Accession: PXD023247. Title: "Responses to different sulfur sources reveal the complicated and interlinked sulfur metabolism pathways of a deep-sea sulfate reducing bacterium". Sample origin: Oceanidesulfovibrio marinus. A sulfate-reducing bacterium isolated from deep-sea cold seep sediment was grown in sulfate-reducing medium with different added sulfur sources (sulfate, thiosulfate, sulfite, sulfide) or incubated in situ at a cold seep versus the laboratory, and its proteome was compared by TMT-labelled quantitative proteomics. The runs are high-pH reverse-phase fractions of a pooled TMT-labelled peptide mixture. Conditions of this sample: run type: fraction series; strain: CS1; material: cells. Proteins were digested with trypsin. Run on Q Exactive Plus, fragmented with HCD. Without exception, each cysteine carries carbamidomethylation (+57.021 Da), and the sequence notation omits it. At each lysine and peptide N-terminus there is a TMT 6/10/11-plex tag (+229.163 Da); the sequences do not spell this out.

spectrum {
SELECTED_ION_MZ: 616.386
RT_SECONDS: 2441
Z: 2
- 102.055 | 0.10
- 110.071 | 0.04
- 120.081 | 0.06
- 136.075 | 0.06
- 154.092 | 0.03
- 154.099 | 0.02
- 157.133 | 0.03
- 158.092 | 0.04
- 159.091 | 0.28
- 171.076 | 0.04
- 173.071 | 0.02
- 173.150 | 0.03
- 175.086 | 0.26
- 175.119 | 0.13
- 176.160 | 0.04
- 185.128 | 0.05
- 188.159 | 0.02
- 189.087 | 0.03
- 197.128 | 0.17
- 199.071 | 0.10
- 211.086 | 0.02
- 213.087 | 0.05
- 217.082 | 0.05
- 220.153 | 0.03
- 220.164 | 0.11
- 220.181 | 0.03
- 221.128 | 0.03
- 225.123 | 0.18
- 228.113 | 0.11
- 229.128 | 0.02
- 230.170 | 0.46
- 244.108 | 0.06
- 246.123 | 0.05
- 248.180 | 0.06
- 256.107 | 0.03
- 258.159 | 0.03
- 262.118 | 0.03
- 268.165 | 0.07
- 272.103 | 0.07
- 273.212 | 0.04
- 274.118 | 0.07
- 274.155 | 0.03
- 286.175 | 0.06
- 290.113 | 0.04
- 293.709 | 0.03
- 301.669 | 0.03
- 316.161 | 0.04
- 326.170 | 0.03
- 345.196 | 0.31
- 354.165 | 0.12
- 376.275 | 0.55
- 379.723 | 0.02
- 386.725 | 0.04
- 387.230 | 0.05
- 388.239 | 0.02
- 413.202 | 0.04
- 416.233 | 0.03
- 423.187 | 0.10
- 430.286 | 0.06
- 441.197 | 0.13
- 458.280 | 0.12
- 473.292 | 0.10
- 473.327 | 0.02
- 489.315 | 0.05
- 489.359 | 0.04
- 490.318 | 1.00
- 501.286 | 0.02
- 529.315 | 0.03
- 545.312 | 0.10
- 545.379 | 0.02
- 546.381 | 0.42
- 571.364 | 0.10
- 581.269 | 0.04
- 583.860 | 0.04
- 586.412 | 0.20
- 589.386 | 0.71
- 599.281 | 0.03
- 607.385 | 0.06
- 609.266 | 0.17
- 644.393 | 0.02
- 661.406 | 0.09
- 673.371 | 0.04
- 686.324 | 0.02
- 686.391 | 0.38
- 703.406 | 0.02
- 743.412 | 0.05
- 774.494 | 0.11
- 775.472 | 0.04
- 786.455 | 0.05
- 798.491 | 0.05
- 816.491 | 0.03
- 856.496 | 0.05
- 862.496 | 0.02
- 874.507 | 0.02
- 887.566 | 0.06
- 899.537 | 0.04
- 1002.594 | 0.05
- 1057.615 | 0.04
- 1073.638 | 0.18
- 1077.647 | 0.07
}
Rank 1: DILDGIK
Match confidence: secure, 99%
Elemental formula: C50[13C]8H100N10[15N]2O16 | Calculated monoisotopic mass: 1230.7589 Da | Matched intensity: 30% | Bonds covered: 6 of 6 | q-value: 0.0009 | Source protein: Pyruvate:ferredoxin oxidoreductase (nifJ, A0ABX6NC80) | Species: Oceanidesulfovibrio marinus | Order taken from the database: none
Peak annotations: cleaved tag (230.170) | b1 (345.196) | y1 (376.275) | a2 (430.286) | b2 (458.280) | y2 (489.359) | y3 (546.381) | b3 (571.364) | p-H2O++ (607.385) | y4 (661.406) | b4 (686.391) | b5 (743.412) | y5 (774.494) | b6 (856.496) | y6 (887.566)